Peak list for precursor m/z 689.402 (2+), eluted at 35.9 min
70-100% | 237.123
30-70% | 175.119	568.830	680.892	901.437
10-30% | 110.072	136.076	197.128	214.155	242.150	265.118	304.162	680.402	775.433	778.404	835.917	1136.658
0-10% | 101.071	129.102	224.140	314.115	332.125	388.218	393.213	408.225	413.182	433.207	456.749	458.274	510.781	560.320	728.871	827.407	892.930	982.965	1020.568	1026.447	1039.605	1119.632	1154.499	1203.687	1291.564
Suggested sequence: QLPAASVPRPVSR (prob. 0.90)
Monoisotopic mass: 1376.7888 Da
Bond coverage: 4 of 12
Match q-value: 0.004
Precursor neutral mass: 1376.789 Da
Order not fixed by the main ion series: Q1-L2, A4-R9, P10-S12
Fragment annotation:
  101.07 a1
  175.12 y1
  197.13 VP internal
  214.16 a2
  224.14 b2-H2O
  242.15 b2
  393.21 b4-NH3
  458.27 y4
  560.32 y11-NH3^2
  568.83 y11^2
  680.40 parent-H2O^2
  680.89 parent-NH3^2
  1039.61 y10
  1119.63 y11-NH3
  1136.66 y11
  1203.69 b12

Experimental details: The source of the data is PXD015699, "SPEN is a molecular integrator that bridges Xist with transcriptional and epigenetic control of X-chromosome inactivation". The specimen is from Mus musculus. Conditions of this sample: material: nuclear extract; extract: GFP-trap immunoprecipitate. Digestion was done with trypsin. Mass spectrometer Q Exactive HF-X, fragmentation HCD.